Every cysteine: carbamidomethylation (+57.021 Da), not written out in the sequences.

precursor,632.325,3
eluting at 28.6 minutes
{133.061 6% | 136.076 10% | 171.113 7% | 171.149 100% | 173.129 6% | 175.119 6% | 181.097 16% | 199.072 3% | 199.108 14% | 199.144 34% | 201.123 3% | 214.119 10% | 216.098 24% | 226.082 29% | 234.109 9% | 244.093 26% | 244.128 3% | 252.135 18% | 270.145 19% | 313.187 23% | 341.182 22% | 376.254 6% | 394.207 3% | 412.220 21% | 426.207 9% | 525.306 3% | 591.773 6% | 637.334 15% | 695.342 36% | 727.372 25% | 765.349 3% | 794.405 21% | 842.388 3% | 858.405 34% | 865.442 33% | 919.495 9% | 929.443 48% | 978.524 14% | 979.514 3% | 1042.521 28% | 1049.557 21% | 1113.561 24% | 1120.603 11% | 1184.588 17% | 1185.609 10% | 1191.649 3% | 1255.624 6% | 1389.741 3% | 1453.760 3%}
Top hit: VVNEPTAAALAYGM[Oxidation]DKTK, probability 0.99
Explained intensity: 88% | Residues the ladder does not order: P5-T6, G13-D15, K16-K18
Labelled peaks:
- immonium Y, 136.076
- internal PT-CO, 171.113
- a2, 171.149
- internal PT-H2O, 181.097
- internal PT, 199.108
- b2, 199.144
- internal VN, 214.119
- internal NE-CO, 216.098
- internal NE-H2O, 226.082
- internal NE, 244.093
- internal DK, 244.128
- internal PTA-H2O, 252.135
- internal PTA, 270.145
- b3, 313.187
- internal PTAA, 341.182
- y3, 376.254
- internal PTAAA, 412.220
- internal PTAAAL, 525.306
- y6, 695.342
- y14++, 727.372
- y7-CH4SO, 794.405
- y7, 858.405
- y8-CH4SO, 865.442
- y8, 929.443
- y9-CH4SO, 978.524
- y9, 1042.521
- y10-CH4SO, 1049.557
- y10, 1113.561
- y11-CH4SO, 1120.603
- y11, 1184.588
- y12, 1255.624
- y14-CH4SO, 1389.741
- y14, 1453.760

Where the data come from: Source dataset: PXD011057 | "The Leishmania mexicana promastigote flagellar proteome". Sample organism: Leishmania mexicana MHOM/GT/2001/U1103. The study defines the protein composition of the Leishmania mexicana promastigote flagellum. Promastigotes were deflagellated by calcium shock and mechanical shearing; isolated flagella and deflagellated cell bodies were each split into detergent-soluble and detergent-insoluble fractions, and the four fractions were compared by label-free spectral index quantitation (SINQ) to find proteins enriched in each. Conditions of this sample: run type: fraction series; time: promastigote stage; material: deflagellated cell bodies; extract: detergent-soluble (1% octylglucoside supernatant); fraction: gel slice 3. Protease used: trypsin. Spectra were acquired on Q Exactive.